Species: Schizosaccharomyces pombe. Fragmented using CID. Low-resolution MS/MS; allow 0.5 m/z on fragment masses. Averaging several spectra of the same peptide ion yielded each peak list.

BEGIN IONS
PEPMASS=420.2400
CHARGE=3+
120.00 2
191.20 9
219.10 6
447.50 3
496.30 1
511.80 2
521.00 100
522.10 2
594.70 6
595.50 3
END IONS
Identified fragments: 496.30 -> y(4); 447.50 -> y(8)(2+); 521.00 -> y(9)(2+) +F; 594.70 -> y(10)(2+) +F; 219.10 -> b(2) +AF; 191.20 -> a(2); 120.00 -> Imm-F
Proposed peptides:
1) AFFNAIVALHR, confident, 99%
Mods: none
Calculated mass: 1257.6982 Da
Backbone bonds with an ion: 4 of 10
Protein match: Serine/threonine-protein kinase tor2 (tor2, Q9Y7K2)
Location: 1394-1404
Residues whose order the peaks leave open: N4-V7, A8-R11